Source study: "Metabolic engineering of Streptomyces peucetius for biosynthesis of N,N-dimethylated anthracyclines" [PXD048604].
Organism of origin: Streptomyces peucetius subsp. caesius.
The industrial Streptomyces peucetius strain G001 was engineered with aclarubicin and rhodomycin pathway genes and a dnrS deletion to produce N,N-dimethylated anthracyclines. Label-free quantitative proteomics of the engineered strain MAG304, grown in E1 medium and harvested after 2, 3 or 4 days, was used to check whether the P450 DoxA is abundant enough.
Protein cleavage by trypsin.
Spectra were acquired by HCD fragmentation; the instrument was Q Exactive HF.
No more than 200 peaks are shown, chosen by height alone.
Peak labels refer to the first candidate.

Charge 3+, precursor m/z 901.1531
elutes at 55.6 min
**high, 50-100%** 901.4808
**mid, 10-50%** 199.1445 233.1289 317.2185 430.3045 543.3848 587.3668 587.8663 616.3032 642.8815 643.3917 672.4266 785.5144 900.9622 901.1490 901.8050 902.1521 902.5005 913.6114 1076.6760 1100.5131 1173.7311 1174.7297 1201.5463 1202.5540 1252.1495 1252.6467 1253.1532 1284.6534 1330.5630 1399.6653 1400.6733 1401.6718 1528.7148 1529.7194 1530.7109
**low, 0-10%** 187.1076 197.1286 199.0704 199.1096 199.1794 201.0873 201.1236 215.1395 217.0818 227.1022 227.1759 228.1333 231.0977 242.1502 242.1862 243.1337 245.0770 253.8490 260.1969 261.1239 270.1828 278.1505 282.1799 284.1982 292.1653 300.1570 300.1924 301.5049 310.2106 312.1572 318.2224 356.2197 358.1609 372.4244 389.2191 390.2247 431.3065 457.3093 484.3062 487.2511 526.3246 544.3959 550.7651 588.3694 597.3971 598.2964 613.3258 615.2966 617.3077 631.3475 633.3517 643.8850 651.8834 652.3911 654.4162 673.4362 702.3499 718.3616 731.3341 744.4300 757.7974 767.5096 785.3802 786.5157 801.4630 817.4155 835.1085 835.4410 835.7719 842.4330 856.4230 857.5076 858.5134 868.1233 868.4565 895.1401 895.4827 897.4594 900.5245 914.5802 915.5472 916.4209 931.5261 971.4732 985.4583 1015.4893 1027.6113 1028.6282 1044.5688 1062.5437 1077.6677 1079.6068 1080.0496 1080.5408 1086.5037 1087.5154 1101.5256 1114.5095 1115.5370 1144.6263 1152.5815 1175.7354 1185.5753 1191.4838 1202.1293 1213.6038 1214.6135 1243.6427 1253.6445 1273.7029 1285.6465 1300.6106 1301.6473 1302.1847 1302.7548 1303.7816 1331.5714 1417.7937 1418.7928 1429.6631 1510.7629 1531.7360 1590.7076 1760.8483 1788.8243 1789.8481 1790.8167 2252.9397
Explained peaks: 199.0704 internal TD-18, 199.1096 internal EP-28, 199.1445 b(2), 199.1794 internal LI-28, 201.0873 internal EA, 201.1236 internal VT, 215.1395 internal EL-28, 217.0818 internal TD, 227.1022 internal EP, 227.1759 internal LI, 233.1289 internal PY-28, 242.1862 y(2)-18, 243.1337 internal EL, 245.0770 internal DE, 260.1969 y(2), 261.1239 internal PY, 282.1799 b(3)-18, 284.1982 internal LIG, 292.1653 internal YK, 300.1570 internal LAD, 300.1924 b(3), 317.2185 y(3), 318.2224 y(3)+i, 356.2197 internal LEL, 389.2191 internal PYK, 390.2247 internal PYK+i, 430.3045 y(4), 431.3065 y(4)+i, 457.3093 y(8)^2, 543.3848 y(5), 550.7651 b(10)^2, 587.3668 y(10)^2, 587.8663 y(10)^2+i, 588.3694 y(10)^2+2i, 598.2964 b(11)-18^2, 615.2966 b(6), 631.3475 internal PYKLE, 642.8815 y(11)-18^2, 651.8834 y(11)^2, 652.3911 y(11)^2+i, 654.4162 y(6)-18, 672.4266 y(6), 673.4362 y(6)+i, 744.4300 internal PYKLEL, 767.5096 y(7)-18, 785.5144 y(7), 786.5157 y(7)+i, 801.4630 y(14)^2, 835.1085 y(22)^3, 835.4410 y(22)^3+i, 835.7719 y(22)^3+2i, 842.4330 b(8), 868.1233 y(23)^3, 868.4565 y(23)^3+i, 895.1401 parent-18^3, 895.4827 parent-18^3+i, 901.1490 parent^3, 901.4808 parent^3+i, 913.6114 y(8), 971.4732 b(9), 1015.4893 b(18)^2, 1076.6760 y(9), 1079.6068 y(19)^2, 1080.0496 b(19)^2, 1100.5131 b(10), 1101.5256 b(10)+i, 1173.7311 y(10), 1174.7297 y(10)+i, 1175.7354 y(10)+2i, 1213.6038 b(11), 1214.6135 b(11)+i, 1243.6427 y(22)-17^2, 1252.1495 y(22)^2, 1252.6467 y(22)^2+i, 1253.1532 y(22)^2+2i, 1253.6445 y(22)^2+3i, 1284.6534 b(12), 1285.6465 b(12)+i, 1302.7548 y(11), 1399.6653 b(13), 1400.6733 b(13)+i, 1401.6718 b(13)+2i, 1417.7937 y(12), 1418.7928 y(12)+i, 1528.7148 b(14), 1529.7194 b(14)+i, 1530.7109 b(14)+2i, 1788.8243 b(16)
Likeliest peptide: VVTDEAAREELADEPYKLELIGLK
Certainty: about even, 50%
Runners-up: VVTDEAAREELADEPYKLELIGIK (about even, 50%)
Observed mass: 2700.437 Da